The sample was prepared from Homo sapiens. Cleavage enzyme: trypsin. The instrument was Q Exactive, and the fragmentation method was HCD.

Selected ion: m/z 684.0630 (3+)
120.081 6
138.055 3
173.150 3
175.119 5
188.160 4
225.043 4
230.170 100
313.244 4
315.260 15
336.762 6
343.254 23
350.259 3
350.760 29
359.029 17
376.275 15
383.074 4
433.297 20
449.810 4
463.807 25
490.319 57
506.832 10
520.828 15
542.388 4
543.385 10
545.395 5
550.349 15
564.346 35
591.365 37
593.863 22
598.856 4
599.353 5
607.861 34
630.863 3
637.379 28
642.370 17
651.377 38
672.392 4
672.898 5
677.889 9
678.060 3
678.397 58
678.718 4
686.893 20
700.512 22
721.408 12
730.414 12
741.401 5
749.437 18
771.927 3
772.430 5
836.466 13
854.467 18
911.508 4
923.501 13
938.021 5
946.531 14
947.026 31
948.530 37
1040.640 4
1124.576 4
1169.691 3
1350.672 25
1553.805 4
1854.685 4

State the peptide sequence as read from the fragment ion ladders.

The precursor has m/z 684.0630 and charge 3+, which gives a neutral mass of 2049.167 Da.

In the y series, reading runs from the C-terminus and begins at water plus a proton (19.018):
y1 376.275: +357.257 = K(+229.16)
y2 433.297: +57.022 = G
y3 490.319: +57.022 = G
y4 591.365: +101.046 = T
y5 678.397: +87.032 = S
y6 749.437: +71.040 = A
y7 836.466: +87.029 = S
y8 923.501: +87.035 = S
y10 1124.576: +201.075 = a gap that may be N + S (this step gives no order)
y12 1350.672: +226.096 = a gap that may be E + P (this step gives no order)
Step from the last y ion to MH+: 699.50 = a gap that may be K(+229.16) + L/I, after taking off the terminal +229.16 (this step gives no order)

b ladder, starting at 1.007 for a proton, read from the N-terminus:
b1 343.254: +342.247 = L/I with the terminal +229.16
b2 700.512: +357.258 = K(+229.16)
b ion 1040.640: +340.128 = an open gap

The complement of y 1124.576 lies 114.03 from b 1040.640: N
The complement of y 923.501 lies 87.04 from b 1040.640: S

What the steps support is (tmt)-LK(tmt)[226.096 Da]NSSSASTGGK(tmt); they leave the rest open. Mass does not tell L from I, so L stands for either.

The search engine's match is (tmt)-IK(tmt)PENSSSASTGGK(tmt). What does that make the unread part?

- PE: calculated 226.095, observed 226.096
Total: 2049.167 Da calculated, 2049.167 Da from the precursor.

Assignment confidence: 0.99
Assigned peaks: y1 (376.275) | y2 (433.297) | y3 (490.319) | y4 (591.365) | y5 (678.397) | y6 (749.437) | y7 (836.466) | y8 (923.501) | y10 (1124.576) | y12 (1350.672) | y13++ (854.467) | b1 (343.254) | b2 (700.512) | b2++ (350.760) | b4++ (463.807) | b5 (1040.640) | b5++ (520.828) | b6++ (564.346) | b7++ (607.861) | b8++ (651.377) | b9++ (686.893) | b10++ (730.414) | b7-H2O++ (598.856) | b7-NH3++ (599.353) | b8-H2O++ (642.370) | b9-H2O++ (677.889) | b10-H2O++ (721.408) | b11-H2O++ (771.927) | b11-NH3++ (772.430) | a1 (315.260) | p-H2O+++ (678.060) | cleaved tag (230.170)